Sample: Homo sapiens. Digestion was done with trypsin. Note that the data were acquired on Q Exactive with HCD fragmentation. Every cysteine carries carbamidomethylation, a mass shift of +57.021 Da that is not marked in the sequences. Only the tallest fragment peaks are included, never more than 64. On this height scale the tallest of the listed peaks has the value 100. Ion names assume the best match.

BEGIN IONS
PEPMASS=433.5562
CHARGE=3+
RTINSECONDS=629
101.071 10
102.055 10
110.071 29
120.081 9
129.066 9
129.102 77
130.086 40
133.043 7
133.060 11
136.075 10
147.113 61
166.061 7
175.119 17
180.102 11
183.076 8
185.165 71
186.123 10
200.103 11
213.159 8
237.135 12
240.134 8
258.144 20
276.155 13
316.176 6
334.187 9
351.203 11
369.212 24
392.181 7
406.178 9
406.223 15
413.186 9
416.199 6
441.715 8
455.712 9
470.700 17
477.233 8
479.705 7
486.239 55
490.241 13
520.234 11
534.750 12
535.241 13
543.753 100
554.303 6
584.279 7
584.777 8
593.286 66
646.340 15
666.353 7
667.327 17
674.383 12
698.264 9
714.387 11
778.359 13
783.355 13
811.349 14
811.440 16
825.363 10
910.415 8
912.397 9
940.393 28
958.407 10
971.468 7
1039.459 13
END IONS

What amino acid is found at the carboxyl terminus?
Lysine, written K.

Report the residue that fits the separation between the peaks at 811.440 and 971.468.
Observed 160.028, residue mass 160.031, matched to cysteine (C) with carbamidomethylation.

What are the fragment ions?
y1 at 147.113, y2 at 276.155, y5 at 674.383, y6 at 811.440, y6++ at 406.223, y7 at 971.468, y7++ at 486.239, y8++ at 543.753, y9++ at 593.286, b2 at 213.159, b7 at 910.415, b7++ at 455.712, y1-H2O at 129.102, y1-NH3 at 130.086, y2-H2O at 258.144, y7-H2O++ at 477.233, y8-H2O++ at 534.750, y8-NH3++ at 535.241, y9-H2O++ at 584.279, y9-NH3++ at 584.777, a2 at 185.165, immonium E at 102.055, immonium H at 110.071, immonium C(cam) at 133.043

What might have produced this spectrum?
LVDCHRELEK 0.99

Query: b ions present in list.
b2 and b7.

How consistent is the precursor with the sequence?
theoretical_mz=433.5556; error=+1.5 ppm.

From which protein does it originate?
DNA repair protein RAD50 (RAD50, Q92878), residues 322 to 331.